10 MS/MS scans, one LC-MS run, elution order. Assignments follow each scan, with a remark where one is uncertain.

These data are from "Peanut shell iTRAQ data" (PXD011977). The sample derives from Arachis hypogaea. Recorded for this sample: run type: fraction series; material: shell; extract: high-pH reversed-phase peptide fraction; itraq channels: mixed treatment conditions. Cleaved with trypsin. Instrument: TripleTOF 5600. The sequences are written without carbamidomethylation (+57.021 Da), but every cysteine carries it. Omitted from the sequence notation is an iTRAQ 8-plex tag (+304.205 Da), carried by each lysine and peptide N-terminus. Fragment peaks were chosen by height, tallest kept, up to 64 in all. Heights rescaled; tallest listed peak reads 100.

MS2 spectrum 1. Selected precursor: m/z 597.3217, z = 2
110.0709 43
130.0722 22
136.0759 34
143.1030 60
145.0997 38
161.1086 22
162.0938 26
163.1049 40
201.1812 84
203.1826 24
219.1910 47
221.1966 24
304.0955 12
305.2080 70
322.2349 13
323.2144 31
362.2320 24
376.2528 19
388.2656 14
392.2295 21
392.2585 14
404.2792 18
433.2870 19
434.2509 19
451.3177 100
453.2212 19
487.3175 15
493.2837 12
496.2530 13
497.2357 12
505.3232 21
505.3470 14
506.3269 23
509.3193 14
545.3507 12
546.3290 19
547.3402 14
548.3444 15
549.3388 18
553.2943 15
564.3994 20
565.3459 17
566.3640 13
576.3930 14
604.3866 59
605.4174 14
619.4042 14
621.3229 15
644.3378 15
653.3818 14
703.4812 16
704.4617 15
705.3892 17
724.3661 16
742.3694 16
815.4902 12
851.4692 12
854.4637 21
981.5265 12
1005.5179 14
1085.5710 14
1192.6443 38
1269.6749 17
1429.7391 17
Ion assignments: -
Shortlist: not identified

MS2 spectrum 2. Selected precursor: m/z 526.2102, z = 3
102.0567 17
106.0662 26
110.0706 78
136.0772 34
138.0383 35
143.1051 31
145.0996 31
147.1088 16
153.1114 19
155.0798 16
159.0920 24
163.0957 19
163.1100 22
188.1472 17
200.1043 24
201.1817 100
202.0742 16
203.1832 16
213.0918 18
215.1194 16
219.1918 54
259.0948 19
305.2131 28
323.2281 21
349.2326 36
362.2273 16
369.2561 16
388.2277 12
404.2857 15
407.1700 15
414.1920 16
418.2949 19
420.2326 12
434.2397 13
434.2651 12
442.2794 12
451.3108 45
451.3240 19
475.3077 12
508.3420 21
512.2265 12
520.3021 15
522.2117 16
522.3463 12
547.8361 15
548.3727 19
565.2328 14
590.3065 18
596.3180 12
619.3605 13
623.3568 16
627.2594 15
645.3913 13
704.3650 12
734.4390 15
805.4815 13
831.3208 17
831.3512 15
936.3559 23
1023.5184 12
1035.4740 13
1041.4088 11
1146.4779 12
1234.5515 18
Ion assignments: -
Shortlist: no reliable match

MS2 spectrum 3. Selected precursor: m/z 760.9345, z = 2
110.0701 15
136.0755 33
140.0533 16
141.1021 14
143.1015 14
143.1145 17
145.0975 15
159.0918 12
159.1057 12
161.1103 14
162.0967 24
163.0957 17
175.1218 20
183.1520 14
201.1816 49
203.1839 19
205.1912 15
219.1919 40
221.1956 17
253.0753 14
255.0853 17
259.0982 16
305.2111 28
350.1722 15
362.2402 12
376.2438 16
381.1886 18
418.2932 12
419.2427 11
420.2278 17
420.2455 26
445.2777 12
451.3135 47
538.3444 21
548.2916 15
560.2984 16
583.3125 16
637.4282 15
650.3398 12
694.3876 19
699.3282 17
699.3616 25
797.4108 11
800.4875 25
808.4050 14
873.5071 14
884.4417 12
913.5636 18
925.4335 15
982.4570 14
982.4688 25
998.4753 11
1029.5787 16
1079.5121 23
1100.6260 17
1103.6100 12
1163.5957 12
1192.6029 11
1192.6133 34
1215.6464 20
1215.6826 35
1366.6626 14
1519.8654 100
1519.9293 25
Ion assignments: -
Shortlist: unidentified

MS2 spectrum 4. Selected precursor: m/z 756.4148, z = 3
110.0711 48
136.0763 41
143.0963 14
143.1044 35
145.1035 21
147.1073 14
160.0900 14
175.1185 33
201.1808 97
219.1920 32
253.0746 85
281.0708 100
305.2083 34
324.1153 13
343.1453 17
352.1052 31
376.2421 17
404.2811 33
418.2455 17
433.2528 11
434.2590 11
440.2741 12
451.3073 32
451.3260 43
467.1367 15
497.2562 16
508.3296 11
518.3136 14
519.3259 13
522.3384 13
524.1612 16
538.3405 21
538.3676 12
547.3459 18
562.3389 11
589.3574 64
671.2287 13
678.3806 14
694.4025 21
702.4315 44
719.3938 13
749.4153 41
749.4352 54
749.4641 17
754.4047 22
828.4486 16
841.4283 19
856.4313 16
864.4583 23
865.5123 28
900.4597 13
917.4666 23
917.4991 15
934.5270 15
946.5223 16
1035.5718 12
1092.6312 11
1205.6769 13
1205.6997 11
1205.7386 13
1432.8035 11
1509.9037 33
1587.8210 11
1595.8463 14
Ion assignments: 451.3260 y1 +K, 538.3405 y2 +S, 917.4991 y5 +YTD, 404.2811 b1 +V, 589.3574 b3 +NA, 702.4315 b4 +L, 865.5123 b5 +Y, 900.4597 y5-NH3, 934.5270 b6-H2O, 1035.5718 b7-H2O, 136.0763 imm(Y)
Shortlist:
- VNALYSTPSIYTDSK: fairly confident, 85%
Matched intensity: 21%
Bond coverage: 7 of 14
From protein: Alpha-mannosidase (Ahy_A06g029472, A0A445CTG4)

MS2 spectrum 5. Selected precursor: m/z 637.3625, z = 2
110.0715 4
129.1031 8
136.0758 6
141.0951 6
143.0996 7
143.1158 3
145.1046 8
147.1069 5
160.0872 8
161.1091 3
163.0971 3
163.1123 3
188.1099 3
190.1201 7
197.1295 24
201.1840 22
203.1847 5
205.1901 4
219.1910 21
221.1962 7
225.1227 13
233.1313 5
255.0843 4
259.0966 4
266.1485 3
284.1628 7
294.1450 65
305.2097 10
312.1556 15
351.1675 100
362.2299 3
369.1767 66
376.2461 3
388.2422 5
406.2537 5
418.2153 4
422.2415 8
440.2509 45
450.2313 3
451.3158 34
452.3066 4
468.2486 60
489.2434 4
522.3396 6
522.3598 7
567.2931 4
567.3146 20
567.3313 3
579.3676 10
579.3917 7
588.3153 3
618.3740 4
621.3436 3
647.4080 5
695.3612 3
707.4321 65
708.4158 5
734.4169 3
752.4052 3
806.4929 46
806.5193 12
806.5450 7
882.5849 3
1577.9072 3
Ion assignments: 451.3158 y1 +K, 522.3598 y2 +A, 579.3676 y3 +G, 707.4321 y5 +AG, 567.3146 b2 +DF, 695.3612 b4 +AG, 305.2097 intact tag
Shortlist:
- DFAGGAK: tentative, 40%

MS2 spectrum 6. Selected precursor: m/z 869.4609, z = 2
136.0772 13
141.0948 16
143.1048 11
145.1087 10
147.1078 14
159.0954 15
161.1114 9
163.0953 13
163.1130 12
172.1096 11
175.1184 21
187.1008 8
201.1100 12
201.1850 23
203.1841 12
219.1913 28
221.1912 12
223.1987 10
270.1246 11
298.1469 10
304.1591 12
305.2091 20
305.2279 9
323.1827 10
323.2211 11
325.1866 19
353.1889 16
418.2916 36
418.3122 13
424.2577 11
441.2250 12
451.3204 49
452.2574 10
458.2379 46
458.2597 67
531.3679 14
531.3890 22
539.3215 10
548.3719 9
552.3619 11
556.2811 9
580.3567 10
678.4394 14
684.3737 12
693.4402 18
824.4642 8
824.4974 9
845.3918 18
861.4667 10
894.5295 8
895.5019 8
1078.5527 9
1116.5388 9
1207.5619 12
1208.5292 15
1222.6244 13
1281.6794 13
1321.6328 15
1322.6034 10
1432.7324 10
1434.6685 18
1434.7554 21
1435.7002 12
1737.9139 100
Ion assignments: 175.1184 y1 +R, 458.2597 y3 +PW, 845.3918 y7, 1207.5619 y10 +FTN, 418.2916 b1 +I, 531.3890 b2 +I, 678.4394 b3 +F, 441.2250 y3-NH3
Shortlist:
- IIFTNGSQDPWR: leaning, 70%

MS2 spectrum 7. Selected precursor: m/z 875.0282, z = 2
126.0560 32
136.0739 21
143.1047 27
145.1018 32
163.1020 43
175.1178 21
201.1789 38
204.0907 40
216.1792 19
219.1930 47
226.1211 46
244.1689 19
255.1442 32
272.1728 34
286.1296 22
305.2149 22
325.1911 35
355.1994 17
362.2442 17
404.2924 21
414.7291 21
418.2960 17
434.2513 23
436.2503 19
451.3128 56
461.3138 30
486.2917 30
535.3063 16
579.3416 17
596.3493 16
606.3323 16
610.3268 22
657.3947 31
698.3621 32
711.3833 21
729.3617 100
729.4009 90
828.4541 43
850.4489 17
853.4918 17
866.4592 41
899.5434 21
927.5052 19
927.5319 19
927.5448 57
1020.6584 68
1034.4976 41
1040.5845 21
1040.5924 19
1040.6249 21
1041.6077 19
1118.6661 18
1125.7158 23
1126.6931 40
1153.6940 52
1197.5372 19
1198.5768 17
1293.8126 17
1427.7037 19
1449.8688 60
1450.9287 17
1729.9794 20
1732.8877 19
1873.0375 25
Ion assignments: -
Shortlist: unidentified

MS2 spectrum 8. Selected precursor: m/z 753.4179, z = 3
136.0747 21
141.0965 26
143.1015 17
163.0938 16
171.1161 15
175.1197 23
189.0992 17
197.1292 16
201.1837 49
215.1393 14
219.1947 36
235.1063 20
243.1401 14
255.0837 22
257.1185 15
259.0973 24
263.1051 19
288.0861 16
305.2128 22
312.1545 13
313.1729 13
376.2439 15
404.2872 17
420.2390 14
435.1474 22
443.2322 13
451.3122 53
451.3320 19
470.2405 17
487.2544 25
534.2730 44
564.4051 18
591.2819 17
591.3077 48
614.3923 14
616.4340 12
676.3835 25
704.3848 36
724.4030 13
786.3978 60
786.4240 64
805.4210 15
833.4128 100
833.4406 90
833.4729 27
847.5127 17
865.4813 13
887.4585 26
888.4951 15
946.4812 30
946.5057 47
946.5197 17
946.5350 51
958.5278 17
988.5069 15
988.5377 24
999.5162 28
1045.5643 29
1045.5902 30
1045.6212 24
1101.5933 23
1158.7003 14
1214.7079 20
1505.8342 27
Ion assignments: 175.1197 y1 +R, 487.2544 y4 +PTN, 786.3978 y7 +PTT, 887.4585 y8 +T, 988.5069 y9 +T, 1101.5933 y10 +L, 470.2405 y4-NH3, 305.2128 intact tag
Shortlist:
- NNGIELVLLTTPTTPTNR: tentative, 60%

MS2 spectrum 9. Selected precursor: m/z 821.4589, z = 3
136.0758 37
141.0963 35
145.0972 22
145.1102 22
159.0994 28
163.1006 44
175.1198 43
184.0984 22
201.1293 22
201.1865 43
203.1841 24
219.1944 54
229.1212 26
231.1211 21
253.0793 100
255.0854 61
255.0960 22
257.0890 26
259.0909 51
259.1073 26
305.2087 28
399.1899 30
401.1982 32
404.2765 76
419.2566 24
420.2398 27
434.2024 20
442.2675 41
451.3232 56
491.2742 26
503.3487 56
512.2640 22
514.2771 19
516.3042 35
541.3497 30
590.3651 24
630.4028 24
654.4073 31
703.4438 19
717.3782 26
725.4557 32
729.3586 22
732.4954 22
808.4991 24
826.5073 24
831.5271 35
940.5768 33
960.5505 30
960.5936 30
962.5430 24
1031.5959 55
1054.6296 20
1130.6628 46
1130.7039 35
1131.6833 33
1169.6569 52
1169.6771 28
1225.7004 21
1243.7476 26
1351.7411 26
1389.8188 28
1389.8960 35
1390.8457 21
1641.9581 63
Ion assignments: 451.3232 y1 +K, 442.2675 b1 +H, 541.3497 b2 +V, 725.4557 b4 +IA, 826.5073 b5 +T, 1054.6296 b7 +LD, 808.4991 b5-H2O
Shortlist:
- HVIATLDAPWVMDSGNK: tentative, 45%

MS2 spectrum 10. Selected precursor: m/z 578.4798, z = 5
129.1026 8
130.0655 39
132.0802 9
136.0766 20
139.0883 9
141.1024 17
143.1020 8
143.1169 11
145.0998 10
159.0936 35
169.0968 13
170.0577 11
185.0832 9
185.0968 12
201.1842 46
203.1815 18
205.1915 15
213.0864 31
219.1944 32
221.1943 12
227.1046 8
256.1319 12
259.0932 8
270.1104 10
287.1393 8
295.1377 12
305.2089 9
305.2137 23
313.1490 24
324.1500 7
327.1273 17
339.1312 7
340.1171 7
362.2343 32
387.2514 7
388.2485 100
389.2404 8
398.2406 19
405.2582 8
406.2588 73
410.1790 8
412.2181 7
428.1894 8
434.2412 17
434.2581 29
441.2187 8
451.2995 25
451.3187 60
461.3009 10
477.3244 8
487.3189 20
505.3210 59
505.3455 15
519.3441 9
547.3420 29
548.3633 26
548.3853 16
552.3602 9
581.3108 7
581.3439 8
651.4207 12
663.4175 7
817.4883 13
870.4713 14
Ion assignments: -
Shortlist: unassigned